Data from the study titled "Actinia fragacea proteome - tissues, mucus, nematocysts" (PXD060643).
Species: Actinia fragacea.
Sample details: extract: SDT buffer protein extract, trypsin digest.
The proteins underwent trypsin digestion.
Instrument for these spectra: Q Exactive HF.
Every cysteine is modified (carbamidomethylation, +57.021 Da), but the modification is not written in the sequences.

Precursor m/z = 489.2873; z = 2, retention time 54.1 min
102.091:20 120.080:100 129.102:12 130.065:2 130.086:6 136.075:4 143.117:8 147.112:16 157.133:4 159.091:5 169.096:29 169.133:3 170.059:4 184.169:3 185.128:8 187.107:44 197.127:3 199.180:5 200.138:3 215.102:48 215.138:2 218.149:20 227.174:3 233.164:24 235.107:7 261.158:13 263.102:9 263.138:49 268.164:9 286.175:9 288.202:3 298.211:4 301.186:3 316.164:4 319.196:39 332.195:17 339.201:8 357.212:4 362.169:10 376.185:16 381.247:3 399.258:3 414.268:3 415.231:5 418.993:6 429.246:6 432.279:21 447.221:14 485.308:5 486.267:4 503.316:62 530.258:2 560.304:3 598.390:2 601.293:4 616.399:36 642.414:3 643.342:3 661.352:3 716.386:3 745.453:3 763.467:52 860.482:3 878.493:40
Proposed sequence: VDFLALTAK
Reliability: confident, 99%
Formula: C46H76N10O13; Monoisotopic mass: 976.5593 Da; Bonds covered: 8 of 8; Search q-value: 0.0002; Protein match: Uncharacterized protein LOC116302789 (LOC116302789, A0A6P8INS1); Neutral mass: 976.560 Da
Identified fragments: y1 = 147.112; y2 = 218.149; y3 = 319.196; y4 = 432.279; y5 = 503.316; y6 = 616.399; y7 = 763.467; y8 = 878.493; b2 = 215.102; b3 = 362.169; y1-H2O = 129.102; y1-NH3 = 130.086; y2-H2O = 200.138; y3-H2O = 301.186; y4-H2O = 414.268; y5-H2O = 485.308; y6-H2O = 598.390; y7-H2O = 745.453; y8-H2O = 860.482; a2 = 187.107; int LA-CO = 157.133; int LA = 185.128; int LT-H2O = 197.127; int LT = 215.138; int FL-CO = 233.164; int DF-CO = 235.107; int FL = 261.158; int DF = 263.102; int ALT-H2O = 268.164; int ALT = 286.175; int LAL = 298.211; int FLA = 332.195; int ALTA = 357.212; int DFL = 376.185; int LALT = 399.258; int DFLA = 447.221; imm(F) = 120.080